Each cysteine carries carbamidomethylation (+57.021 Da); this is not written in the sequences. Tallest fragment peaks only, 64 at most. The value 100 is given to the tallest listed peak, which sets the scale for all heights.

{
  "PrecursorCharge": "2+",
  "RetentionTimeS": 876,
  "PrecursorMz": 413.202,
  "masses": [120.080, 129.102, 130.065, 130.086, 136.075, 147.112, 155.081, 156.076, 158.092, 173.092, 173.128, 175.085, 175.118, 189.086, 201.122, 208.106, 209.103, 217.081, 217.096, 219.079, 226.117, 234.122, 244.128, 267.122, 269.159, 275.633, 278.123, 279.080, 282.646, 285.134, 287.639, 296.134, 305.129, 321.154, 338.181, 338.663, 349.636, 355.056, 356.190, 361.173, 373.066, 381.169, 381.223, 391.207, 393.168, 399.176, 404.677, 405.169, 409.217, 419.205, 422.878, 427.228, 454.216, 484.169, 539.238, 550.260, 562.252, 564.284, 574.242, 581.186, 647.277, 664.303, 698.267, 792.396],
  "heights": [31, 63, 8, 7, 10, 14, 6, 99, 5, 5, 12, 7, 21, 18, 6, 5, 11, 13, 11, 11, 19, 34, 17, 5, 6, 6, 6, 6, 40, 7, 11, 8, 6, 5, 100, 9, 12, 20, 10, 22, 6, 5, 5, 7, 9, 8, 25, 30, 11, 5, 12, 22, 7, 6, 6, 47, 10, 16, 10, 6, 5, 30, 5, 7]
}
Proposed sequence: NFHASIH, high, 98%
Modifications: none
Molecular formula: C37H52N12O10
Calculated mass: 824.3929 Da
Intensity explained: 40%
Bonds covered: 5 of 6
Observed mass: 824.389 Da
Peptide ends: one end was not made by the enzyme
Explained peaks:
ion	m/z
y1	156.076
y2	269.159
y3	356.190
y4	427.228
y5	564.284
y5^2	282.646
b3	399.176
y3-H2O	338.181
y4-H2O	409.217
b3-H2O	381.169
b5-H2O	539.238
a2	234.122
HAS-H2O internal	278.123
HAS internal	296.134
immonium F	120.080

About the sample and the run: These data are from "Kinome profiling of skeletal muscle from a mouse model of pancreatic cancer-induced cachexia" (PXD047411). Organism: Mus musculus. Conditions of this sample: strain: C57BL/6J; material: quadriceps muscle; extract: multiplexed kinase inhibitor bead enrichment. Proteolysis was carried out with trypsin. Acquisition: HCD on Q Exactive HF.